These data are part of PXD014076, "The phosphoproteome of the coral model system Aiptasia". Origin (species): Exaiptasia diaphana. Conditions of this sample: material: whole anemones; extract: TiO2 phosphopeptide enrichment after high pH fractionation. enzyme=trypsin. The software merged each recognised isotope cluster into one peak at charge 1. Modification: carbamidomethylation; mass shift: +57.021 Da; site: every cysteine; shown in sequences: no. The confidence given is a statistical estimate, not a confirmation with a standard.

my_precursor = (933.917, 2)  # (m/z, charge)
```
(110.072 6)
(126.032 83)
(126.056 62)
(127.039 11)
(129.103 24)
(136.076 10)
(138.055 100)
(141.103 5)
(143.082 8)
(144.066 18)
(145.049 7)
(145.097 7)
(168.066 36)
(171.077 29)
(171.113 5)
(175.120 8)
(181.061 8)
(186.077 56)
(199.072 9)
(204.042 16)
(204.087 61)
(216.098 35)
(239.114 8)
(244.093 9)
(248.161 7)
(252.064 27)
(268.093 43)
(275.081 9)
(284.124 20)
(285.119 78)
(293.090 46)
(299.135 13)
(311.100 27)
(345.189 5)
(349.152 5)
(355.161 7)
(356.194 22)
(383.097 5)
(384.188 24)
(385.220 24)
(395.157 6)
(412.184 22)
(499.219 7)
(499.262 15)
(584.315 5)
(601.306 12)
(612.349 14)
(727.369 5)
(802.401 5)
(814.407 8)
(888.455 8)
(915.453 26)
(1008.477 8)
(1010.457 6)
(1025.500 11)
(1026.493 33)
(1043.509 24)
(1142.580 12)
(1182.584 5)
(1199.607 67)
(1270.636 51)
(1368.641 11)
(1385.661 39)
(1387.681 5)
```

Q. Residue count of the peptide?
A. A total of 17 residues.

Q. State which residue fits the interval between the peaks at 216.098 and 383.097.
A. The gap is 166.999, which matches serine (S) with phosphorylation, residue mass 166.998.

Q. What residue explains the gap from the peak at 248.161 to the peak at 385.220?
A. It works out to 137.059, which fits histidine (H) (residue mass 137.059).

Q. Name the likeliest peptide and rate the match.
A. SQS[Phospho]VDAGVQTSDLNHTK
Confidence in the match: fairly high

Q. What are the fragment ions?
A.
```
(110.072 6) [Imm-H]
(126.032 83) [unknown]
(126.056 62) [unknown]
(127.039 11) [unknown]
(129.103 24) [y1-H2O]
(136.076 10) [unknown]
(138.055 100) [unknown]
(141.103 5) [unknown]
(143.082 8) [unknown]
(144.066 18) [unknown]
(145.049 7) [unknown]
(145.097 7) [unknown]
(168.066 36) [unknown]
(171.077 29) [unknown]
(171.113 5) [unknown]
(175.120 8) [unknown]
(181.061 8) [unknown]
(186.077 56) [unknown]
(199.072 9) [b2-NH3]
(204.042 16) [unknown]
(204.087 61) [unknown]
(216.098 35) [b2]
(239.114 8) [unknown]
(244.093 9) [internal-DAG]
(248.161 7) [y2]
(252.064 27) [unknown]
(268.093 43) [unknown]
(275.081 9) [unknown]
(284.124 20) [unknown]
(285.119 78) [b3-H3PO4]
(293.090 46) [unknown]
(299.135 13) [unknown]
(311.100 27) [unknown]
(345.189 5) [unknown]
(349.152 5) [unknown]
(355.161 7) [unknown]
(356.194 22) [internal-AGVQ]
(383.097 5) [b3]
(384.188 24) [b4-H3PO4]
(385.220 24) [y3]
(395.157 6) [unknown]
(412.184 22) [unknown]
(499.219 7) [b5-H3PO4]
(499.262 15) [y4]
(584.315 5) [unknown]
(601.306 12) [unknown]
(612.349 14) [y5]
(727.369 5) [y6]
(802.401 5) [unknown]
(814.407 8) [y7]
(888.455 8) [unknown]
(915.453 26) [y8]
(1008.477 8) [unknown]
(1010.457 6) [unknown]
(1025.500 11) [y9-H2O]
(1026.493 33) [y9-NH3]
(1043.509 24) [y9]
(1142.580 12) [y10]
(1182.584 5) [y11-NH3]
(1199.607 67) [y11]
(1270.636 51) [y12]
(1368.641 11) [y13-NH3]
(1385.661 39) [y13]
(1387.681 5) [unknown]
```